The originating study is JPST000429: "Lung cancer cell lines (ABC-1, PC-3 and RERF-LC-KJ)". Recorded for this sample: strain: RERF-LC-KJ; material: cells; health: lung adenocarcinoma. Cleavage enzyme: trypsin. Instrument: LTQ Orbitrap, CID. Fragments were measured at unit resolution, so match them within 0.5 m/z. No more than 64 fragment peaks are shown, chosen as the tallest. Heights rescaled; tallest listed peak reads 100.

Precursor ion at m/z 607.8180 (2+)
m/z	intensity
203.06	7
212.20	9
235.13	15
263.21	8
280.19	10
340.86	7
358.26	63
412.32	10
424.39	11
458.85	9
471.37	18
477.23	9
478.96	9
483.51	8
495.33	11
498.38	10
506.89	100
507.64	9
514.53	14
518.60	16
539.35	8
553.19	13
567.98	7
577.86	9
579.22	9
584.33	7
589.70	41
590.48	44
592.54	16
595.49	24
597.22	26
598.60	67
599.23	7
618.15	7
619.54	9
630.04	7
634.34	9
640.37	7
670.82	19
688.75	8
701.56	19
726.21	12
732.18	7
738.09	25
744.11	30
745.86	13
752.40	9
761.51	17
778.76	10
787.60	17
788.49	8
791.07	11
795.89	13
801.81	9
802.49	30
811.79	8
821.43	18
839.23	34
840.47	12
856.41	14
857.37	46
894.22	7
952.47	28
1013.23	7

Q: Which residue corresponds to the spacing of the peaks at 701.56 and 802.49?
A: The distance between the peaks is 100.93, which fits the residue mass of threonine (T), 101.05.

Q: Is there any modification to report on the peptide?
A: No modification to report.

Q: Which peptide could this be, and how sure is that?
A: DSPLTTEIPNK, probability 99%

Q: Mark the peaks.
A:
- y3 +PNK, 358.26
- y4 +I, 471.37
- y6 +TE, 701.56
- y7 +T, 802.49
- y9(2+) +PL, 506.89
- b2 +DS, 203.06
- b8, 857.37
- precursor-H2O(2+), 598.60

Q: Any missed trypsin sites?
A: None.

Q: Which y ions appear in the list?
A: y3, y4, y6, y7 and y9.

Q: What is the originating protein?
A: Uncharacterized protein C6orf132 (C6orf132, Q5T0Z8), residues 905 to 915.

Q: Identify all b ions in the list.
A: b2 and b8.